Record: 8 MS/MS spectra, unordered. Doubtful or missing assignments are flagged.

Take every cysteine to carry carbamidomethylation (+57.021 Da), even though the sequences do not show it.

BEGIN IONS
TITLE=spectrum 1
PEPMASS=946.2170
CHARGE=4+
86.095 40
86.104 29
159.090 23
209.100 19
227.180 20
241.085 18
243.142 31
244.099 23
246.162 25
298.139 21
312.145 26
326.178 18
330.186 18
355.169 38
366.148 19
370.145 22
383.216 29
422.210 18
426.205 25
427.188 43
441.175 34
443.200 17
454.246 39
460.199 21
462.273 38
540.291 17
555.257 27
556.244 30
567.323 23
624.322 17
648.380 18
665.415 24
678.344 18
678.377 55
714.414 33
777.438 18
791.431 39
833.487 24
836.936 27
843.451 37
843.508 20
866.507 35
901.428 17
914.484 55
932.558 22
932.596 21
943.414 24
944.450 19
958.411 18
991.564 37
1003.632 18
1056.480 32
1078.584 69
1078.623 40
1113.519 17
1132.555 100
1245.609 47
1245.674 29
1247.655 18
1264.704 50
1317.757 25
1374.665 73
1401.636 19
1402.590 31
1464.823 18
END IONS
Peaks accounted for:
86.095: L/I immonium
383.216: y3
441.175: b6-H2O
454.246: y4
556.244: b7
714.414: y6
843.451: y7
1245.609: y10
1374.665: y11
Candidate: EGGSGAPEQAECVELLLALGEPAEELCEEFLAHAR [low]

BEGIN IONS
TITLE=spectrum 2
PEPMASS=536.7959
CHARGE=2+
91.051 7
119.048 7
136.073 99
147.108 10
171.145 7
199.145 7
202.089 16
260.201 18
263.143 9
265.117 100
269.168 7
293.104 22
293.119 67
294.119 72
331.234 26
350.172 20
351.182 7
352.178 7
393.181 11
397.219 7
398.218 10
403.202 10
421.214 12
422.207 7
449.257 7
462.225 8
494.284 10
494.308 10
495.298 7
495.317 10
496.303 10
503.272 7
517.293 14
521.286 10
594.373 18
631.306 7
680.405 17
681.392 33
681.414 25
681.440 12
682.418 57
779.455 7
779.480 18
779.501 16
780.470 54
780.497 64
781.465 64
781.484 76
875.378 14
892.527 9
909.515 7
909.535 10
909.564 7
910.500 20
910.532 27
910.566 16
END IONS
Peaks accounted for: none made
Candidate: no peptide assigned

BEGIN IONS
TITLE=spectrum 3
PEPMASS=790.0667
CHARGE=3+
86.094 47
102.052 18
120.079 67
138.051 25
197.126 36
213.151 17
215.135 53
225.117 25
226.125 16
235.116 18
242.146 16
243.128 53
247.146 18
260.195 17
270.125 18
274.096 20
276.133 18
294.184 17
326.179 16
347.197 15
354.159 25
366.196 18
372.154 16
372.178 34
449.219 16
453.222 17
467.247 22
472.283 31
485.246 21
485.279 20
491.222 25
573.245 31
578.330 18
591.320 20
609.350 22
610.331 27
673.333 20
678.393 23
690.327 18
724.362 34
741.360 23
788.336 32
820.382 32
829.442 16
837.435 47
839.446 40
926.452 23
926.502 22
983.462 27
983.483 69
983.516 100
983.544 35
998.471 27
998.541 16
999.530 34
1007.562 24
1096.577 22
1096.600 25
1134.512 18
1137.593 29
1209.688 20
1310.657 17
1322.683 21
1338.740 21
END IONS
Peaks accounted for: none made
Candidate: no peptide assigned

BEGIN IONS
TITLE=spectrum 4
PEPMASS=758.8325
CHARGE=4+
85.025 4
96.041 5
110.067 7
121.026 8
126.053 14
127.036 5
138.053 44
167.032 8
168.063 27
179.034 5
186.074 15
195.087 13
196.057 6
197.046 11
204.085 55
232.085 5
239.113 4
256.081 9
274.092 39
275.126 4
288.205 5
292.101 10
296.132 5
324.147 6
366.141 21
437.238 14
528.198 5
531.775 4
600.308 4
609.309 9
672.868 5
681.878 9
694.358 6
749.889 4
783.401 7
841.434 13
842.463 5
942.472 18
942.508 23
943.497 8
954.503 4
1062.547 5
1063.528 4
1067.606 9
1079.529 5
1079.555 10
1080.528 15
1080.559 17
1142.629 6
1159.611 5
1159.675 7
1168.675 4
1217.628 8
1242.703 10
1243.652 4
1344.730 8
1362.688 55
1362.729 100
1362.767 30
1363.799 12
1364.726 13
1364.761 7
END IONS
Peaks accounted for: none made
Candidate: unidentified

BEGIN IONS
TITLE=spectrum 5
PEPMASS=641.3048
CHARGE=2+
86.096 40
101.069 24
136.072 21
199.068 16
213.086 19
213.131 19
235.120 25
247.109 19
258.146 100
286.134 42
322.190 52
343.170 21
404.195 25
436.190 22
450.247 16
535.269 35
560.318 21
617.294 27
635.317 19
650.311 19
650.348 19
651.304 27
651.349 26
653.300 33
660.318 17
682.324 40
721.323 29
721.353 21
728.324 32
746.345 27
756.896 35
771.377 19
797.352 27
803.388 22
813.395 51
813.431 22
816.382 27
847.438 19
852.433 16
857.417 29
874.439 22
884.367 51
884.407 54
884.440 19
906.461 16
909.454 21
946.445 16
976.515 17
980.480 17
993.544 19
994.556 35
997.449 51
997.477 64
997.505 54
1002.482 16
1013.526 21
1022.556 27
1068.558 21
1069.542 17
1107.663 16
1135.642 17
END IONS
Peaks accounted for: none made
Candidate: unidentified

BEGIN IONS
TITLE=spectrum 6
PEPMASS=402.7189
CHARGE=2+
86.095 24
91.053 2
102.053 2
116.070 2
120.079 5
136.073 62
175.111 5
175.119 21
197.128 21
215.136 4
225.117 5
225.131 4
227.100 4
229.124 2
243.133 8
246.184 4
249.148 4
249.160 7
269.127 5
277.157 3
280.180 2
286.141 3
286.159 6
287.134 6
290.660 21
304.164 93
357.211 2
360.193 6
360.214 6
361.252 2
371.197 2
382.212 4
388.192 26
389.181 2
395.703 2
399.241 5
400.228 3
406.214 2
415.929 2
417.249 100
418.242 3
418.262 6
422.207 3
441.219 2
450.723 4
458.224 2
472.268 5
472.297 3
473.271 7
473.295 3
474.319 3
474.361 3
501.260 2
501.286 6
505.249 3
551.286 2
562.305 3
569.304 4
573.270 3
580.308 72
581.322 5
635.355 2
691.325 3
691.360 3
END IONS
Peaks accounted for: none made
Candidate: unknown

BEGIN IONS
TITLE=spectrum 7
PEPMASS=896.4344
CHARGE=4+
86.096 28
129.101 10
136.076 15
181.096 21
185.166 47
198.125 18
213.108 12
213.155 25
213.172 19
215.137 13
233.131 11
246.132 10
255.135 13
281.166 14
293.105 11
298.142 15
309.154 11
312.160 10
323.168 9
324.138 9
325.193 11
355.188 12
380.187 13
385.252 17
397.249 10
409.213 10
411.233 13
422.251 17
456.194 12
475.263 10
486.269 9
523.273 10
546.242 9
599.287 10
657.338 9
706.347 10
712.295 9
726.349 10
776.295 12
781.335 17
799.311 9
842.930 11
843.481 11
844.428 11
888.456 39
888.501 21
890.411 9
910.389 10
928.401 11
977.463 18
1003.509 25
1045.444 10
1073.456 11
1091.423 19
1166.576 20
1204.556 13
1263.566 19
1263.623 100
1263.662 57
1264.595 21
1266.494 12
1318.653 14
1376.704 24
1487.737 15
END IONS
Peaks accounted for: none made
Candidate: none found

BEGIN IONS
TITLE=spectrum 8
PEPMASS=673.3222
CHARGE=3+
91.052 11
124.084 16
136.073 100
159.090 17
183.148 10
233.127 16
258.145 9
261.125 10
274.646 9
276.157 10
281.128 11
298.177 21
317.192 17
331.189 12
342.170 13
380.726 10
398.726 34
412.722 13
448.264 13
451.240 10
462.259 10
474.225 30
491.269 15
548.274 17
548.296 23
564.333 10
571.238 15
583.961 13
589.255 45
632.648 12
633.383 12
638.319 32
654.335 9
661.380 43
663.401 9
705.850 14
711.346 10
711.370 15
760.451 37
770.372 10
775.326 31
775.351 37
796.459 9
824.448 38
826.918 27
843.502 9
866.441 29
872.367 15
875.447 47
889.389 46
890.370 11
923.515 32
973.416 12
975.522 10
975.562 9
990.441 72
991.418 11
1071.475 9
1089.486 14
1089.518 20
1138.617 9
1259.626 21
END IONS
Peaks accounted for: none made
Candidate: no reliable match

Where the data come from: Species: Homo sapiens. The proteins had been digested by trypsin. MS instrument: TripleTOF 5600.